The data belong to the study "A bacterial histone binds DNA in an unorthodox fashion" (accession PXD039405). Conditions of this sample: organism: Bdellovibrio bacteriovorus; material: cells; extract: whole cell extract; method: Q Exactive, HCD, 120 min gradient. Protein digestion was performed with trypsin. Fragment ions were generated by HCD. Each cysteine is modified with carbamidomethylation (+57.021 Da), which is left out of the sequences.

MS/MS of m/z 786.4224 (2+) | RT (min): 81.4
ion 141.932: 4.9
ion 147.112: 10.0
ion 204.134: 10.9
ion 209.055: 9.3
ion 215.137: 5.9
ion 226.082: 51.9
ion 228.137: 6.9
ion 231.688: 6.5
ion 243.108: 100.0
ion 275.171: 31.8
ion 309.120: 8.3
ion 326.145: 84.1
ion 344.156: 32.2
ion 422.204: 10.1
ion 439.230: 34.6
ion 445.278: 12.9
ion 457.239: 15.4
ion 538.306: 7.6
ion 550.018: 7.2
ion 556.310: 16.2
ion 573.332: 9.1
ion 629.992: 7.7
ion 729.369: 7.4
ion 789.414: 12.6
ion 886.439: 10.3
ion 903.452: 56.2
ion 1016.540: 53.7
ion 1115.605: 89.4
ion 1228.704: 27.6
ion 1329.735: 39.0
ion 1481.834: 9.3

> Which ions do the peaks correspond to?
y1 +K (147.112) | y2 +G (204.134) | y3 +A (275.171) | y5 +GI (445.278) | y6 +Q (573.332) | y8 +TD (789.414) | y9 +N (903.452) | y10 +I (1016.540) | y11 +V (1115.605) | y13 +TI (1329.735) | b2 +NQ (243.108) | b3 +T (344.156) | b4 +I (457.239) | b5 +V (556.310) | b2-NH3 (226.082) | b3-H2O (326.145) | b4-H2O (439.230) | int. TI (215.137)

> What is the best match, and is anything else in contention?
NQTIVINTDQGIAGK
Reliability: 99%